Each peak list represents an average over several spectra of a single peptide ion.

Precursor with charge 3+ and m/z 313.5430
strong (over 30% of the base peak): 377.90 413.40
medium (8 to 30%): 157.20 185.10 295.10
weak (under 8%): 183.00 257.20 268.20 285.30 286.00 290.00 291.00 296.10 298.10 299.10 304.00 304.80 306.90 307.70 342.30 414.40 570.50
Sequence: LAALGIKPR, high, 99%
Modified residues: none | Chemical formula: C43H79N13O10 | Monoisotopic mass: 937.6073 Da | Share of listed intensity explained: 87% | Bonds covered: 3 of 8 | Source protein: Actin cytoskeleton-regulatory complex protein pan1 (pan1, Q10172) | Protein's organism: Schizosaccharomyces pombe
Peak labels:
a2 or y1-H2O	157.20
b2 or b4++	185.10
y4++	257.20
y7++	377.90
y8++	413.40

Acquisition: This sample is of Schizosaccharomyces pombe origin. Fragmentation mode: CID. Low-resolution MS/MS; allow 0.5 m/z on fragment masses.